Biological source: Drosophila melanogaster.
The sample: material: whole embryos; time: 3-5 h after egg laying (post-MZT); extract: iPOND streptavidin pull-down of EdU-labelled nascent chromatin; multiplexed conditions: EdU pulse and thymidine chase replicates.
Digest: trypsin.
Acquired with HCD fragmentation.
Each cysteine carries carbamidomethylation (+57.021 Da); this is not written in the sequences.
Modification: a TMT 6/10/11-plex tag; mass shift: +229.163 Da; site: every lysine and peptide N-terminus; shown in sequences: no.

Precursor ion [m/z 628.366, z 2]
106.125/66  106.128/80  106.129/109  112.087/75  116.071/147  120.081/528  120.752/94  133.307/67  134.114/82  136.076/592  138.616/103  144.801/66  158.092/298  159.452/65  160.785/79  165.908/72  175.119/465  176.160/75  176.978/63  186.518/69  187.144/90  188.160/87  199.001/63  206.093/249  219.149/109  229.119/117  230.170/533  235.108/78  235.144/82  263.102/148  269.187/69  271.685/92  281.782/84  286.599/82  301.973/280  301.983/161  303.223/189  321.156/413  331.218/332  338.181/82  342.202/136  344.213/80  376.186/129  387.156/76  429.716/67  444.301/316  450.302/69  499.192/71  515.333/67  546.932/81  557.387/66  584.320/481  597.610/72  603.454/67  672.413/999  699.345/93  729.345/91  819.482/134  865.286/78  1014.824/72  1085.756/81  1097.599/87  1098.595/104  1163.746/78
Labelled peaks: 175.119 y1, 338.181 y2, 584.320 y4, 699.345 y5, 331.218 b1, 444.301 b2, 557.387 b3, 672.413 b4, 819.482 b5, 158.092 y1-NH3, 321.156 y2-NH3, 303.223 a1, 229.119 internal ID, 235.108 internal DF-CO, 263.102 internal DF, 342.202 internal IID, 376.186 internal IDF, 112.087 imm(R-NH3), 120.081 imm(F), 136.076 imm(Y), 230.170 tag ion
Best candidate: TIIDFVYR - near certain
PTMs: only the fixed ones
Bond coverage: 7 of 7
Source protein: Pipsqueak, isoform O (psq, A0A6M3Q7H0)
Residues: 87-94